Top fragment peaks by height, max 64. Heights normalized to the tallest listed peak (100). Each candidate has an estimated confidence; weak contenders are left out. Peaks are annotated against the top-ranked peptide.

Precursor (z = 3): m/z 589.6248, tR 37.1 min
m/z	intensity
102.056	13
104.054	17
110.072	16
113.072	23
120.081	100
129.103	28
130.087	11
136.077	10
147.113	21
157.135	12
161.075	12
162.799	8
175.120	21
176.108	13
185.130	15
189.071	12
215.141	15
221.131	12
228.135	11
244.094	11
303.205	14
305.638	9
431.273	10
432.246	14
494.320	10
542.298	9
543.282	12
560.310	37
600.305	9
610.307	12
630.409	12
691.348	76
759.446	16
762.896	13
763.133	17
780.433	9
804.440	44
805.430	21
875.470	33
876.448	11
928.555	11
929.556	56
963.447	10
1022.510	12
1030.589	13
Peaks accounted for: 147.113 is y1 +K | 303.205 is y3 +GV | 432.246 is y4 +E | 560.310 is y5 +Q | 691.348 is y6 +M | 804.440 is y7 +L | 875.470 is y8 +A | 189.071 is b2 +GM | 963.447 is b9 | 129.103 is y1-H2O | 130.087 is y1-NH3 | 542.298 is y5-H2O | 543.282 is y5-NH3 | 161.075 is a2 | 157.135 is internal AL-CO | 185.130 is internal AL | 228.135 is internal LN | 244.094 is internal NE | 102.056 is imm. E | 104.054 is imm. M | 120.081 is imm. F
Interpretation: GMLNEEAFALMQEGVK
Conf.: very high
Chemical formula: C76H123N19O25S2
Calculated monoisotopic mass: 1765.8379 Da
Matched intensity: 59%
Bonds covered: 8 of 15
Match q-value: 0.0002
Measured neutral mass: 1765.853 Da
Residues whose order the peaks leave open: G1-M2, L3-F8, G14-V15

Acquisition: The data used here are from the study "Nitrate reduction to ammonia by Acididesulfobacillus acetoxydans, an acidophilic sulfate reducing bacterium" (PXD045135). Origin (species): Acididesulfobacillus acetoxydans. Experimental condition: strain: DSM 29876; material: cells; medium: anoxic basal medium with glycerol and yeast extract; time: mid-exponential phase; treatment: nitrate as electron acceptor (20 mM nitrate). Enzymatic digestion was performed using trypsin. Measured on Orbitrap Exploris 480 (HCD).